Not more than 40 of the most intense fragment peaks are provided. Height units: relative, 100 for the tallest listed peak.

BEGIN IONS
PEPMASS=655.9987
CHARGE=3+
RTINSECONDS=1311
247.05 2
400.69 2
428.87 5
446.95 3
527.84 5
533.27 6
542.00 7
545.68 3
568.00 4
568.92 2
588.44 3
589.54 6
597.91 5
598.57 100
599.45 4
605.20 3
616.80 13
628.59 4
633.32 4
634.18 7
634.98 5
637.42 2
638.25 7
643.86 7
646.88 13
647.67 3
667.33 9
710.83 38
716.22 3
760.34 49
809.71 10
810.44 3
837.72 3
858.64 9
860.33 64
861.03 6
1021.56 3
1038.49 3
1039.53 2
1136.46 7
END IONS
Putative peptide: FVTVVSTGRDM[+15.9949]PEQEVR
Posterior probability: 0.99
Formula: C83H136N24O29S; Calculated mass: 1964.9626 Da; Bond coverage: 7 of 16; Protein: Protease-4 (C8U37_105132, A0A2T5IN38); Residues whose order the peaks leave open: F1-V2, R9-R17
Ion assignments: 247.05 -> b2 | 588.44 -> y9^2 | 616.80 -> y10^2 | 633.32 -> b6 | 667.33 -> y11^2 | 710.83 -> y12^2 | 760.34 -> y13^2 | 809.71 -> y14^2 | 860.33 -> y15^2

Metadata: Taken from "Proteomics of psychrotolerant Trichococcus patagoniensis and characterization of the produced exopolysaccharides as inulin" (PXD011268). The sample under study is from Trichococcus patagoniensis. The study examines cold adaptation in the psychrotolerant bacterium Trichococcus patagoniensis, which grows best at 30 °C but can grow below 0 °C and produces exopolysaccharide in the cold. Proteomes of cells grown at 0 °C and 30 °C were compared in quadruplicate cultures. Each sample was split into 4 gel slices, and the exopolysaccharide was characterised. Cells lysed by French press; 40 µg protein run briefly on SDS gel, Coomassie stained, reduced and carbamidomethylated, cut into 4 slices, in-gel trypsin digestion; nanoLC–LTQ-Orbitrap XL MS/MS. Sample conditions: strain: DSM 18806T; material: cells; treatment: growth at 0 °C; extract: French press lysate, in-gel tryptic digest; fraction: gel slice d. The digesting enzyme was trypsin. Fragmented using CID. Fragment m/z values are accurate only to about 0.5.